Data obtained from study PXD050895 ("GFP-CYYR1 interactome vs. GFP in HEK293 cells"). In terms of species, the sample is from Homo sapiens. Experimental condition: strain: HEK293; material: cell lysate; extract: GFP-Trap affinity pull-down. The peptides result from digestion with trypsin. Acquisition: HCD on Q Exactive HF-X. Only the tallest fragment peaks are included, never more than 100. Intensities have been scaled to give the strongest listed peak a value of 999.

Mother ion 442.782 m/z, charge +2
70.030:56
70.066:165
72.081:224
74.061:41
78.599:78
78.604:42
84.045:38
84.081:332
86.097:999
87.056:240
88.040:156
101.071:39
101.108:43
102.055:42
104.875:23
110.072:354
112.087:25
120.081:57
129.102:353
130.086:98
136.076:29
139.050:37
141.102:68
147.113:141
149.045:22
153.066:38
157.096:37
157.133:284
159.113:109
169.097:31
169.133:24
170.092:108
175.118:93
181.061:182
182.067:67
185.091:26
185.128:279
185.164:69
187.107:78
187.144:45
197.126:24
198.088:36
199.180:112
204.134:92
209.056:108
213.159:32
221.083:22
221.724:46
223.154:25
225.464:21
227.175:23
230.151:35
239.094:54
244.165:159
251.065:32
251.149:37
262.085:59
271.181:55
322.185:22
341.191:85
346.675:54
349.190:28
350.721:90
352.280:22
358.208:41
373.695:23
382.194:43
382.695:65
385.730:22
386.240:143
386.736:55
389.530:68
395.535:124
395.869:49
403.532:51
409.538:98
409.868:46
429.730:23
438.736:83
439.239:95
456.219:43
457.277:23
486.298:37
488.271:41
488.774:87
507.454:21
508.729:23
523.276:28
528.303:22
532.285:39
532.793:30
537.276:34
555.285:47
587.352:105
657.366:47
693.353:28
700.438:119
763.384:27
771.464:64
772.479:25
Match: IALTKNPK, 95%
Modifications: none
Molecular formula: C40H73N11O11
Monoisotopic mass: 883.5491 Da
Matched intensity: 45%
Bond coverage: 7 of 7
Measured neutral mass: 883.549 Da
Order not fixed by the main ion series: none
Annotated peaks:
- y1, 147.113
- y2, 244.165
- y3, 358.208
- y4, 486.298
- y5, 587.352
- y6, 700.438
- y6²⁺, 350.721
- y7, 771.464
- y7²⁺, 386.240
- b2, 185.128
- y1-H2O, 129.102
- y1-NH3, 130.086
- a2, 157.133
- internal LTKN, 457.277
- P immonium, 70.066
- T immonium, 74.061
- K-NH3 immonium, 84.081
- L/I immonium, 86.097
- N immonium, 87.056
- K immonium, 101.108